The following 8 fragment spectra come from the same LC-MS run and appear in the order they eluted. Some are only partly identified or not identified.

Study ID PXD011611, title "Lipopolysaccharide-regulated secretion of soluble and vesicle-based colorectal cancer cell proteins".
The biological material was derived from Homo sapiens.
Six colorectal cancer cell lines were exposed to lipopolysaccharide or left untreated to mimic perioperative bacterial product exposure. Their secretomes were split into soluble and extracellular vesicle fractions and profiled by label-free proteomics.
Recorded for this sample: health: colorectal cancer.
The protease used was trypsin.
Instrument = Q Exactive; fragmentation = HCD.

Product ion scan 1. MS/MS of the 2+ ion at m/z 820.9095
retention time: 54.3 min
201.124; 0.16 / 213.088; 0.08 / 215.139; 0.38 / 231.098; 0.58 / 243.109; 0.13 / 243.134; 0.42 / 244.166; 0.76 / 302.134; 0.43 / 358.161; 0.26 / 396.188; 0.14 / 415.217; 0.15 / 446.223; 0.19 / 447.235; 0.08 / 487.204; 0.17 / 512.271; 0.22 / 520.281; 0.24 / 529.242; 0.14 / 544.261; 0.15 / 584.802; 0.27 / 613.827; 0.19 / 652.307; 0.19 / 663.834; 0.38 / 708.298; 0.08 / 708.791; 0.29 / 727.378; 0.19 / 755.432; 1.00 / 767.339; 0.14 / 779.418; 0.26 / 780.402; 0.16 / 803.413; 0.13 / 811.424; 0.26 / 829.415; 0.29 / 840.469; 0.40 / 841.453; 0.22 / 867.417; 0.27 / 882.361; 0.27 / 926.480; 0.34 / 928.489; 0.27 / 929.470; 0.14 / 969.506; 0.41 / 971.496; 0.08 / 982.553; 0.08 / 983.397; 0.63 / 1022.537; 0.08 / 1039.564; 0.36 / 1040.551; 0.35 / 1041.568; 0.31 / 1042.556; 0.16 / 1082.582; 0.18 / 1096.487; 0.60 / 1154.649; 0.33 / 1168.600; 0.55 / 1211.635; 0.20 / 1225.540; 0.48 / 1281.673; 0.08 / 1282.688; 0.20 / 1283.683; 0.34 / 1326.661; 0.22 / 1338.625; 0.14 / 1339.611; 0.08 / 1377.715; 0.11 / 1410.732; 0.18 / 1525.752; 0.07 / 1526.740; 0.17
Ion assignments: no assignments
Assignment: not identified

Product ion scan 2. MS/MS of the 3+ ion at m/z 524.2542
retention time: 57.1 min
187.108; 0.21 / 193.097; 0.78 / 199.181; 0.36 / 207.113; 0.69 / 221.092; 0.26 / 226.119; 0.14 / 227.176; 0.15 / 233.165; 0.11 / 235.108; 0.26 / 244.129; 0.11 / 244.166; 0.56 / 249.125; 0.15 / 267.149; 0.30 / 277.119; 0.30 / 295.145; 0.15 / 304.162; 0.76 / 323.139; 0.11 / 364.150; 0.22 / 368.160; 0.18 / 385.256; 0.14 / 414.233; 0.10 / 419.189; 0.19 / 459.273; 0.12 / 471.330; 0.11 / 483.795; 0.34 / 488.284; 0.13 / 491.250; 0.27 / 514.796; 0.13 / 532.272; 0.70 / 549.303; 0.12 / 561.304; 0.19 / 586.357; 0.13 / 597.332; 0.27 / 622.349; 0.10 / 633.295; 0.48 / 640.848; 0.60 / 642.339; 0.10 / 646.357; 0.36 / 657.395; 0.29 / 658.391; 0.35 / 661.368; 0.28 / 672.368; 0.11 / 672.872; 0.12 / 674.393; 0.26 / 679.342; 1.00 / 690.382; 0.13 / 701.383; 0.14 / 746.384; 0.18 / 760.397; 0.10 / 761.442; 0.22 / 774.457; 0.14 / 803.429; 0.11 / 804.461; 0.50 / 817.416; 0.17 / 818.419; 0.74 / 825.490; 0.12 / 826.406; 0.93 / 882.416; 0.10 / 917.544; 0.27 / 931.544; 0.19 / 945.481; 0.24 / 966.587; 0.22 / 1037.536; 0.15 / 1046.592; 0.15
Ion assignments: 207.113 -> a2 | 235.108 -> b2 | 532.272 -> y5-NH3 | 549.303 -> y5 | 646.357 -> y6
Assignment: SFDTVIM[Oxidation]N[Deamidated]PPFGTK (prob. 25%); SFDTVIM[Oxidation]NPPFGTK as its M+1 isotope (prob. 20%)
The 1 Da shift has two readings: isotope or deamidation.

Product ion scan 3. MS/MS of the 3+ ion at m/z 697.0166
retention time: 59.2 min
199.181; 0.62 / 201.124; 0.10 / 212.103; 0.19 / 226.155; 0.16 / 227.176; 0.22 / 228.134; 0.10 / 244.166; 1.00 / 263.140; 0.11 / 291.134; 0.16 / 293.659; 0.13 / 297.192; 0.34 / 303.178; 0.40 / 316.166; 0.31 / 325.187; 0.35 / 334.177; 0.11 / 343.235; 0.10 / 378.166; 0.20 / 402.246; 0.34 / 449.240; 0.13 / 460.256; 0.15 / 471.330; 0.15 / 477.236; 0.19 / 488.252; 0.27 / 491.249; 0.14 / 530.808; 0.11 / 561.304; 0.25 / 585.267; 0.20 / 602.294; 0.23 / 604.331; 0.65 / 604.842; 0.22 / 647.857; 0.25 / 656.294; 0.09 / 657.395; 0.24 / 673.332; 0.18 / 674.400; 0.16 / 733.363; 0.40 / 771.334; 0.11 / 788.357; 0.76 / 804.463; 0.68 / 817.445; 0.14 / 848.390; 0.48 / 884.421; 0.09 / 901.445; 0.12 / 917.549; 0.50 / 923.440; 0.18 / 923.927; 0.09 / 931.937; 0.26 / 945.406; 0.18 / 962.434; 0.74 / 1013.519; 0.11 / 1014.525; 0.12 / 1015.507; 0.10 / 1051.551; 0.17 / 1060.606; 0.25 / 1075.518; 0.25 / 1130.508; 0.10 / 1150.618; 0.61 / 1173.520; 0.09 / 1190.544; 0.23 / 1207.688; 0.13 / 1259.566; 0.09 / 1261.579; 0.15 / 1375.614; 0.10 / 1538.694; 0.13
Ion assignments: 199.181 -> a2 | 212.103 -> int PGG | 227.176 -> b2 | 228.134 -> int GGI | 303.178 -> y2 | 325.187 -> int IPGG | 334.177 -> int GIY | 402.246 -> y3 | 488.252 -> int PGGIY | 602.294 -> int PGGIYN | 733.363 -> y5 | 848.390 -> y6 | 931.937 -> y16²⁺ | 945.406 -> y7-NH3 | 962.434 -> y7 | 1014.525 -> b10 | 1075.518 -> y8 | 1173.520 -> y9-NH3 | 1190.544 -> y9 | 1261.579 -> y10 | 1375.614 -> y11 | 1538.694 -> y12
Assignment: IIPGGIYNADLNDEW[Oxidation]VQR (prob. 75%)

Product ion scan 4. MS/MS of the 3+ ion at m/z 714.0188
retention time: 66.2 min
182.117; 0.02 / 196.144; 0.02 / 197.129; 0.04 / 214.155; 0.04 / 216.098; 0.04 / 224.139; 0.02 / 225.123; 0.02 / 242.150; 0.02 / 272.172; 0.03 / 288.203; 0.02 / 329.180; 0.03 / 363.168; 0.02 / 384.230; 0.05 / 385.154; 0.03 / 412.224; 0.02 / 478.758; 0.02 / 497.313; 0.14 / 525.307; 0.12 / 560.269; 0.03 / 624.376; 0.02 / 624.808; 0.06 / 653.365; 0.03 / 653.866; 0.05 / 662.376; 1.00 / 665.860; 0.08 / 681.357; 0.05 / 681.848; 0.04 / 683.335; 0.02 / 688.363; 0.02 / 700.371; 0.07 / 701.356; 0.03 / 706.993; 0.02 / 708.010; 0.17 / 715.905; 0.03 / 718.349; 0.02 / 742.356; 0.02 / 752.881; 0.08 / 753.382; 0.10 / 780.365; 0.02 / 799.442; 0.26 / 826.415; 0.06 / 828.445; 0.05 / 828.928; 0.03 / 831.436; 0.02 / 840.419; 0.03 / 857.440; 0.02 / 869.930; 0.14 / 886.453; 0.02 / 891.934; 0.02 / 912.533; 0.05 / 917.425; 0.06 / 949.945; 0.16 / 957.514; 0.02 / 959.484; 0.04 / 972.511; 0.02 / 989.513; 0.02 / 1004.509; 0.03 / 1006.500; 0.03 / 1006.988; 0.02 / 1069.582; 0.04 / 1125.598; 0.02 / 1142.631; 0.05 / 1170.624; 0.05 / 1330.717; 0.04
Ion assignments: 214.155 -> a2 | 224.139 -> b2-H2O | 225.123 -> b2-NH3 | 242.150 -> b2 | 385.154 -> b3-NH3 | 478.758 -> y7²⁺ | 624.808 -> y9²⁺ | 681.357 -> y10²⁺ | 708.010 -> precursor-H2O³⁺ | 752.881 -> y11²⁺ | 753.382 -> y11²⁺+i | 826.415 -> y12²⁺ | 840.419 -> y6-NH3 | 857.440 -> y6 | 869.930 -> y13²⁺ | 949.945 -> y14²⁺ | 1006.500 -> y15²⁺
Assignment: QLC[Carbamidomethyl]SFE[Methyl]IYEVPWENRR (prob. 85%)

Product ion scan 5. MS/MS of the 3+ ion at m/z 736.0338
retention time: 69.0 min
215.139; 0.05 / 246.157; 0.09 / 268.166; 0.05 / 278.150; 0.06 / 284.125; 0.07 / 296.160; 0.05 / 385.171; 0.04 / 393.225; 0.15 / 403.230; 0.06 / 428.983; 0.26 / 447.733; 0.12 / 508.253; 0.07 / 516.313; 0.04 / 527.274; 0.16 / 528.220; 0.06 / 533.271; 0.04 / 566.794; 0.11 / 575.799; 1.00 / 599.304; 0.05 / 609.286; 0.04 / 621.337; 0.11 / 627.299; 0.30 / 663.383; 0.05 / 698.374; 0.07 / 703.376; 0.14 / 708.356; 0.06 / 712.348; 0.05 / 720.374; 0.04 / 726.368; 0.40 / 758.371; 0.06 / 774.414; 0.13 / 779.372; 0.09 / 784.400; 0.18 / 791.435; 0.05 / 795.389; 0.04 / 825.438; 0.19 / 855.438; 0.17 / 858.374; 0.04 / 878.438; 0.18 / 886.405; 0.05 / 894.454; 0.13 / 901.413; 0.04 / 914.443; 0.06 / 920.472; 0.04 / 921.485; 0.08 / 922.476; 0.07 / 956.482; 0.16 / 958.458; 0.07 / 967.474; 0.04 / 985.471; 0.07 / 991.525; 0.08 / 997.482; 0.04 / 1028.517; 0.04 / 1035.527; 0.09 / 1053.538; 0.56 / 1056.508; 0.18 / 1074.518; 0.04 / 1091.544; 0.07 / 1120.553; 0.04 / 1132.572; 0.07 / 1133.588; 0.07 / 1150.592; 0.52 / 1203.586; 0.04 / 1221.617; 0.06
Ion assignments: no assignments
Assignment: unassigned

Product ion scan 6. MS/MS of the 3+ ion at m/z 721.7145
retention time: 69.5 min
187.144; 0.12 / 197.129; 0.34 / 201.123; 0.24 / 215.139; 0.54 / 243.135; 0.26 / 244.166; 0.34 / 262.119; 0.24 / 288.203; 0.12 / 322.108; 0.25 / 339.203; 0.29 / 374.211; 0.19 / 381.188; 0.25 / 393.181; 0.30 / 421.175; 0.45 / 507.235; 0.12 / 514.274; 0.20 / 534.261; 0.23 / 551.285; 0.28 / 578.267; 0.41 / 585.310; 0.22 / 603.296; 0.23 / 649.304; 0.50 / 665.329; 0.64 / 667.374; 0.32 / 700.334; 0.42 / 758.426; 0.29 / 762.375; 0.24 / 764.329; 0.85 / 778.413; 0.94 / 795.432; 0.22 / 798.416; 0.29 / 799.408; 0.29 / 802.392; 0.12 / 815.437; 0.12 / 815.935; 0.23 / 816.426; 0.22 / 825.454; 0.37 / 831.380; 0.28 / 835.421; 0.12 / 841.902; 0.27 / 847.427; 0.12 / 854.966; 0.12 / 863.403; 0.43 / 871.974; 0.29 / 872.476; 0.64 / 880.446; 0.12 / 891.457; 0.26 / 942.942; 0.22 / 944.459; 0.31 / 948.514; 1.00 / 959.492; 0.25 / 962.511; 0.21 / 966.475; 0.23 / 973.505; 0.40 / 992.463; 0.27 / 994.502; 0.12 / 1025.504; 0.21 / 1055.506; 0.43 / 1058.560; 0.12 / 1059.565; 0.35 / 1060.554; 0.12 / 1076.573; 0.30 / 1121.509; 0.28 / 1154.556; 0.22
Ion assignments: 322.108 -> b3 | 393.181 -> a4 | 421.175 -> b4 | 534.261 -> b5 | 551.285 -> y4 | 665.329 -> y5 | 778.413 -> y6 | 798.416 -> b16-NH3²⁺ | 815.437 -> y15²⁺ | 815.935 -> y15²⁺+i | 871.974 -> y16²⁺ | 948.514 -> y8 | 1058.560 -> y9-H2O | 1076.573 -> y9
Assignment: AVC[Trioxidation]VLKGDGPVQGIINFEQK (prob. 40%)

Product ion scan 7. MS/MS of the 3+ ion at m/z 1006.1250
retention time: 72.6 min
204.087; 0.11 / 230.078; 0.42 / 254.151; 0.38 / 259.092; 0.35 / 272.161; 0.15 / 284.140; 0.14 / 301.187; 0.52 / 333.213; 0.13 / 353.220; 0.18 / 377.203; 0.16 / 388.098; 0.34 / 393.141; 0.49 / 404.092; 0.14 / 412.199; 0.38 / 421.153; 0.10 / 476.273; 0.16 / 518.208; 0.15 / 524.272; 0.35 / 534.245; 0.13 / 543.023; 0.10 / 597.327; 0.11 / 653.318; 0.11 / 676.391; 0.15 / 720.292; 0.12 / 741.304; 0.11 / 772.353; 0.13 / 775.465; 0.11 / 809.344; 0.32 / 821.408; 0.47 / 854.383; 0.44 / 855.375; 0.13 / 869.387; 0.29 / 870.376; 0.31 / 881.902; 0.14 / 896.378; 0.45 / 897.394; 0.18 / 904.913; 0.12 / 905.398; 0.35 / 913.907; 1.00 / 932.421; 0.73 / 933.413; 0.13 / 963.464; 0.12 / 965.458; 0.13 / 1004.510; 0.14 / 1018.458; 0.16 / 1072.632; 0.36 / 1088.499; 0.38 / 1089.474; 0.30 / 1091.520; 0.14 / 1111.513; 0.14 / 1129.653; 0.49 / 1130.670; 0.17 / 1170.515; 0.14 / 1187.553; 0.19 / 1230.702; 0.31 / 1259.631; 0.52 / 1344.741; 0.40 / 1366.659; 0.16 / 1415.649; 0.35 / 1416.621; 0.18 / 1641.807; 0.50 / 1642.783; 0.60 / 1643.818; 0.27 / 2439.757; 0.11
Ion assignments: 412.199 -> int PWQ | 741.304 -> b6 | 772.353 -> y14²⁺ | 809.344 -> y7 | 854.383 -> b7 | 881.902 -> y16-CH4SO²⁺ | 896.378 -> y8 | 904.913 -> y16-H2O²⁺ | 905.398 -> y16-NH3²⁺ | 913.907 -> y16²⁺ | 932.421 -> y24³⁺ | 1088.499 -> b9 | 1170.515 -> b10-NH3 | 1187.553 -> b10
Assignment: AFC[Carbamidomethyl]SFQIYAVPWQGTM[Oxidation]TLSKSTC[Carbamidomethyl]QDA as its M+3 isotope (prob. 80%); AFC[Carbamidomethyl]SFQIYAVPW[Oxidation]QGTMTLSKSTC[Carbamidomethyl]QDA as its M+3 isotope (prob. 5%)
The fragments leave the site open.

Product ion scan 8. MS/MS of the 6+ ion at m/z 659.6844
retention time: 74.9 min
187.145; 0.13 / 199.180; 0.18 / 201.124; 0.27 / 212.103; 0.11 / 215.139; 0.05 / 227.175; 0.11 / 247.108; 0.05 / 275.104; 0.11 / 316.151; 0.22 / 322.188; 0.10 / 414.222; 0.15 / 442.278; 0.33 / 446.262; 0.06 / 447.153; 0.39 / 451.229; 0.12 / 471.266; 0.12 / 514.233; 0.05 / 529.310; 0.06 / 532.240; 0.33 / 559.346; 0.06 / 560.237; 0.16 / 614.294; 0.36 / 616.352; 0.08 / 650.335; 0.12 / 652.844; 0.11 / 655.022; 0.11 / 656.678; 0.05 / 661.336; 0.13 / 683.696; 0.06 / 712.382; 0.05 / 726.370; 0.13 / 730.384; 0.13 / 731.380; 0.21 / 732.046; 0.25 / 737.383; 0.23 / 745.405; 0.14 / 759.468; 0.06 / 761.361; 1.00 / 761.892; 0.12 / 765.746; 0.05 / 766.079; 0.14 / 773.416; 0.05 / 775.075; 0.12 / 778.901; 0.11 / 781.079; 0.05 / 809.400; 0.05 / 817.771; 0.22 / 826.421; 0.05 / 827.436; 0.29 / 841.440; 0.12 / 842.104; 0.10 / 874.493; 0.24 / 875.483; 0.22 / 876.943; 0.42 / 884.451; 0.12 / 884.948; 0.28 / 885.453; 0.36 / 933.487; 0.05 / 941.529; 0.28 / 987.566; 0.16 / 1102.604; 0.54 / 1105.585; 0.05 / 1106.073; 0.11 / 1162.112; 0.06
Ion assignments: 201.124 -> b2 | 414.222 -> y8²⁺ | 442.278 -> y4 | 529.310 -> y5 | 656.678 -> precursor-NH3⁶⁺ | 712.382 -> y7-H2O | 730.384 -> y7 | 737.383 -> b21³⁺ | 775.075 -> b22³⁺ | 817.771 -> b23³⁺ | 827.436 -> y8 | 841.440 -> b24³⁺ | 884.451 -> b25³⁺ | 1162.112 -> b22²⁺
Assignment: VTLNTVGHHHRPPPHQASVSGIQAELLTFPNSSPGLR as its M+1 isotope (prob. 65%); VTLN[Deamidated]TVGHHHRPPPHQASVSGIQAELLTFPNSSPGLR (prob. 20%)
The 1 Da shift has two readings: isotope or deamidation.